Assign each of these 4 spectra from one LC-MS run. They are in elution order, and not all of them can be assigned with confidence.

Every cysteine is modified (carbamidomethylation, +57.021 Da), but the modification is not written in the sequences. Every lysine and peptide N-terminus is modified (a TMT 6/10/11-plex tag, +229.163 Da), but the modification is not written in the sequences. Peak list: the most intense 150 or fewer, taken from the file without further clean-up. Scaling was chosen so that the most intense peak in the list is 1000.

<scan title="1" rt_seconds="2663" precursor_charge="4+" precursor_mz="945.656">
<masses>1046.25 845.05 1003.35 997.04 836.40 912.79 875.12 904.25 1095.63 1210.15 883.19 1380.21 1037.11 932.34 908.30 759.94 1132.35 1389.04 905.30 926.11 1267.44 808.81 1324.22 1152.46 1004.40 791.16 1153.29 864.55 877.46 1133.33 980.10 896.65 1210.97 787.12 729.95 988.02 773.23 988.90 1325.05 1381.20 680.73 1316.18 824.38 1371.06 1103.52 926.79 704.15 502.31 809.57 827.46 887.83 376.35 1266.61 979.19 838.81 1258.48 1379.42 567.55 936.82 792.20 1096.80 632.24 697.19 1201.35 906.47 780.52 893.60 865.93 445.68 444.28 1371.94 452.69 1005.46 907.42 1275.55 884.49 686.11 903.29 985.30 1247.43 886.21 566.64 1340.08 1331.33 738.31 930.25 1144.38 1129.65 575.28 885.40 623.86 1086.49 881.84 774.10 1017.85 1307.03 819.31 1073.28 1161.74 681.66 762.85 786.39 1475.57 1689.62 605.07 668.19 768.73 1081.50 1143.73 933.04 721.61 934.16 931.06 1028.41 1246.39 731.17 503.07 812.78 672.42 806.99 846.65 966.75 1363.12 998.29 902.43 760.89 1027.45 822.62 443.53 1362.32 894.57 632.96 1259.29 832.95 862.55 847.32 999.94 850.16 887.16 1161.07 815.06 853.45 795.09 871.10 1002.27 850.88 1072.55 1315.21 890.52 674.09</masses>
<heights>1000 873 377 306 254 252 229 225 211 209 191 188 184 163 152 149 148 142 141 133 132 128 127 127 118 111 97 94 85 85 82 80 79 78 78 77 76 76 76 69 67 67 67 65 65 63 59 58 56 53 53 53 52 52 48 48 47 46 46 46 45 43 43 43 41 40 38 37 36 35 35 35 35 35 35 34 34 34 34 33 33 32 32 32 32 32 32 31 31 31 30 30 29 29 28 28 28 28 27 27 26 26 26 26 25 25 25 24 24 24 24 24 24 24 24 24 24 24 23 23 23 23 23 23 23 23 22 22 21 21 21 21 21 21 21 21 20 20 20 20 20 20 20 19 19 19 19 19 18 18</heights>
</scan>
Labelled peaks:
y11++	808.81
y15++	1046.25
y16++	1095.63
y17++	1152.46
y18++	1210.15
y19++	1267.44
y19+++	845.05
y20++	1324.22
y20+++	883.19
y21+++	926.11
b3+	575.28
b4+	704.15
b5+	791.16
b6+	904.25
b7+	1003.35
b8+	1132.35
b11+	1475.57
y11-H3PO4++	759.94
y15-H3PO4++ or y23+++	997.04
y22-H3PO4++ or y21++	1389.04
b5+ isotope	792.20
b6+ isotope	905.30
b7+ isotope	1004.40
b8+ isotope	1133.33
Rank 1: TEDESLVENNDNVDETEGS[Phospho]EEEDRENDK picked at isotope +1 [0.85]
Calculated mass: 3777.5904 Da | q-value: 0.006 | From protein: Isoform 2 of Nuclear autoantigenic sperm protein (Nasp, Q99MD9-2)

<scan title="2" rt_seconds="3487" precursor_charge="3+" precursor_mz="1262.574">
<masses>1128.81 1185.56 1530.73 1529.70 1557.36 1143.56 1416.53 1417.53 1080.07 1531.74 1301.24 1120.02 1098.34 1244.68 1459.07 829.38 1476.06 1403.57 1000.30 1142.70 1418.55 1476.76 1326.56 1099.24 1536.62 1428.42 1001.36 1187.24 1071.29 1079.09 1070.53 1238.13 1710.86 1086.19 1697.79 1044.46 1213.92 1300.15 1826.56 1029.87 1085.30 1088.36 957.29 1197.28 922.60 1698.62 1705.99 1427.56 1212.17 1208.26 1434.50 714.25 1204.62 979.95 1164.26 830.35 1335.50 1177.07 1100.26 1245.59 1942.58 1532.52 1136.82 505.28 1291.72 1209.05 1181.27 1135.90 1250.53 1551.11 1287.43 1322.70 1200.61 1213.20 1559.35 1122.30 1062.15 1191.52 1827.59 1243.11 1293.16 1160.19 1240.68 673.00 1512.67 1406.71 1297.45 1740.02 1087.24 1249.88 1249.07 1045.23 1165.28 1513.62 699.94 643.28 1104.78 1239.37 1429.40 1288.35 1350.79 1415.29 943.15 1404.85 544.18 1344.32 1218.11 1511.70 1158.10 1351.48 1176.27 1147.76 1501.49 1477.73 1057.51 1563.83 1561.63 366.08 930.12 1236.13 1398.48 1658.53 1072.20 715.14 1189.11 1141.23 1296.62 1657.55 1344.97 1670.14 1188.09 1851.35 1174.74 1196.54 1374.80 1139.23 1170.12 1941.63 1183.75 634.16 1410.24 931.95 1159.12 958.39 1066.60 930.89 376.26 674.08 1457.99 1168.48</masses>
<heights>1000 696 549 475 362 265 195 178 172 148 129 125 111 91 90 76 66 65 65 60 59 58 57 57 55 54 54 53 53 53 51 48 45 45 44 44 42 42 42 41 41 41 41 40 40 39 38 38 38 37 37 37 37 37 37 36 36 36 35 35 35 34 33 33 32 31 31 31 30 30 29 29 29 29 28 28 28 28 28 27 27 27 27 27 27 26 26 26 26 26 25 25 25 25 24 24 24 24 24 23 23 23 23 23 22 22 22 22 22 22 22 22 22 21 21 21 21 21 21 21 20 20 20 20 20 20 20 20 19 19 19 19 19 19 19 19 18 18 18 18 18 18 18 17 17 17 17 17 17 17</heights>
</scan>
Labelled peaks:
y2+	505.28
y7+	1098.34
y8+	1185.56
y10+	1427.56
y15++	979.95
y16++	1044.46
y17++	1080.07
y18++	1128.81
b4+	643.28
b7+	957.29
b11+	1416.53
b12+	1529.70
b14+	1697.79
b7+ isotope	958.39
y7+ isotope	1099.24
b11+ isotope	1417.53
b12+ isotope	1530.73
b14+ isotope	1698.62
Rank 1: QADVADQQTTELPAEN[Deamidated]GETENQSPAS[Phospho]EEEK picked at isotope +1 [0.75]; or QADVADQQTTELPAENGETEN[Deamidated]QSPAS[Phospho]EEEK picked at isotope +1 [0.05]
From protein: Non-histone chromosomal protein HMG-14 (Hmgn1, P18608)

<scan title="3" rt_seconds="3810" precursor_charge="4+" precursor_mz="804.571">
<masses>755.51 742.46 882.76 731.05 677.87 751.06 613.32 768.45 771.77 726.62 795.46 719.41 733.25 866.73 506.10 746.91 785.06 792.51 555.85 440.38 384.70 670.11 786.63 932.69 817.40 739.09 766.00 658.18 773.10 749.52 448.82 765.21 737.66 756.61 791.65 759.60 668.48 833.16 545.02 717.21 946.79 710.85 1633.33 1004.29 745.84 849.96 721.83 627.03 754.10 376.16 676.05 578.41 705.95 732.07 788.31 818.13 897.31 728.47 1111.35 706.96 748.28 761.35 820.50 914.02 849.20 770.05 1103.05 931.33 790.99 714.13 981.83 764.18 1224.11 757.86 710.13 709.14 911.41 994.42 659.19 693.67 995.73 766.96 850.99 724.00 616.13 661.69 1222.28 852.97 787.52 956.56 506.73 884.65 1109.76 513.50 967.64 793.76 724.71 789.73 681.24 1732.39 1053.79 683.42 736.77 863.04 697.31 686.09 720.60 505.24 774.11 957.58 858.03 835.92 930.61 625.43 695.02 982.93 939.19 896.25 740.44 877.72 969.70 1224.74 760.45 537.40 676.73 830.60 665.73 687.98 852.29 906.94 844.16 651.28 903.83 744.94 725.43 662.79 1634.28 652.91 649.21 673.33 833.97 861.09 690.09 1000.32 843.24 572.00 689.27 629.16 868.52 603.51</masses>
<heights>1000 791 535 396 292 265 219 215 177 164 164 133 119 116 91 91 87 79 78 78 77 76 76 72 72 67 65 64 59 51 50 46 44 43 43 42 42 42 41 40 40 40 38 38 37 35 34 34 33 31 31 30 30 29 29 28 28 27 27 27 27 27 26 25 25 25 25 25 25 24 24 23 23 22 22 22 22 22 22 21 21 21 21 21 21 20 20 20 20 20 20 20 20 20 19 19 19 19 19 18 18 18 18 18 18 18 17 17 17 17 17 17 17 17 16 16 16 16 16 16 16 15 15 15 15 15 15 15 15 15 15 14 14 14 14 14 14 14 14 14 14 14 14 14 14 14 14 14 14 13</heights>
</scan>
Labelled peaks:
y1+	376.16
y5+	768.45
y7++	506.10
y9++	613.32
y10++	677.87
y11++	742.46
b12++	866.73
b13++	931.33
b16++	1103.05
y11-H2O++	733.25
b5-H2O+	755.51
b13-H3PO4++	882.76
b14-H3PO4++	946.79
b17-H3PO4++	1111.35
b5-H2O+ isotope	756.61
Rank 1: EADIDS[Phospho]S[Phospho]DES[Phospho]DVEEDVDQPSAHK [0.95]
Calculated mass: 3214.2559 Da | From protein: Cleavage and polyadenylation specificity factor subunit 2 (Cpsf2, O35218)

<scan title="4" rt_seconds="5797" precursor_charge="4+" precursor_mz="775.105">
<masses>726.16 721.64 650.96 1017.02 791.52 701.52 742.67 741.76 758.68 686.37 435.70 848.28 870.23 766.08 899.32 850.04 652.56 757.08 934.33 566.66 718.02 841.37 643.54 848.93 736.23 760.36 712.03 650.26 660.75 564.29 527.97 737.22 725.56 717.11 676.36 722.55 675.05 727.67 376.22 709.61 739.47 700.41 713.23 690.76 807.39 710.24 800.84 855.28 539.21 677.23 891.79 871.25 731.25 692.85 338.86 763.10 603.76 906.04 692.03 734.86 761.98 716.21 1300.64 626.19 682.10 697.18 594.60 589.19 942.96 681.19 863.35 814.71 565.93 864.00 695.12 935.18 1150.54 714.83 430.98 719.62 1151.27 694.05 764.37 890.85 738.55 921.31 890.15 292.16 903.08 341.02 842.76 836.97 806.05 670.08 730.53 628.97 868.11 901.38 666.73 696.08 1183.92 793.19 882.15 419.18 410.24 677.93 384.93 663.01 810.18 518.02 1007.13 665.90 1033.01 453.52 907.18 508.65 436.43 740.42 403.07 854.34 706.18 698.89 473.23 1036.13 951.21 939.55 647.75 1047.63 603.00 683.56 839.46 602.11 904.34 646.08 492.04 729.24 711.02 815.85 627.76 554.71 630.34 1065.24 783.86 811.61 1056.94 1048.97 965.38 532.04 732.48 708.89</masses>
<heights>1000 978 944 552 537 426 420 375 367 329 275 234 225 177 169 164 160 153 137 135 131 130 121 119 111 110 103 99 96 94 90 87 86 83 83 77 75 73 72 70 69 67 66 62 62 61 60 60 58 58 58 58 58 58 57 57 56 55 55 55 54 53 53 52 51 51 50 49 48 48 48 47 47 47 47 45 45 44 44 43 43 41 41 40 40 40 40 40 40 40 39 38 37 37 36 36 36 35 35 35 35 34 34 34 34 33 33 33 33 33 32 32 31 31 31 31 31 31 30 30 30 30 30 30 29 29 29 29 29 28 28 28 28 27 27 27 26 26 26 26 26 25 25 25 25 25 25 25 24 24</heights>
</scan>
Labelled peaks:
y1+	376.22
y3+	676.36
y5++	435.70
y9+	1300.64
y9++	650.96
y10++	686.37
y11++	742.67
y12++	791.52
y13++	848.93
y15++	934.33
y17+++	721.64
b9++	701.52
b10++ or b11-H3PO4++	758.68
b13++ or b14-H3PO4++	899.32
Rank 1: RS[Phospho]QSS[Phospho]S[Phospho]QGDNPLAPGYLPPHYK [0.45]; or RSQS[Phospho]S[Phospho]S[Phospho]QGDNPLAPGYLPPHYK [0.15]; or RS[Phospho]QS[Phospho]SS[Phospho]QGDNPLAPGYLPPHYK [0.15]; or RS[Phospho]QS[Phospho]S[Phospho]SQGDNPLAPGYLPPHYK [0.10]
From protein: Protein FAM83H (Fam83h, Q148V8)

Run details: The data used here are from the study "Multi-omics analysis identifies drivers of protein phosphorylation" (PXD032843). The origin of the sample is Mus musculus. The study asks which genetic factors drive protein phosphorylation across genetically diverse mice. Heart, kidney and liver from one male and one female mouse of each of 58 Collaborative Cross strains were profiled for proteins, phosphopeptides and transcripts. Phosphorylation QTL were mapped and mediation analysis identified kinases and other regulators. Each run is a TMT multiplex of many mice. Sample conditions: strain: Collaborative Cross strains (mixed in multiplex); material: liver; treatment: fasted 6 hours; extract: Fe-NTA phosphopeptide enrichment; multiplexed samples: male and female mice of 58 Collaborative Cross strains plus pooled reference. Protease for the digest: trypsin. How were the ions fragmented? By CID. MS2 resolution: low (0.5 m/z tolerance).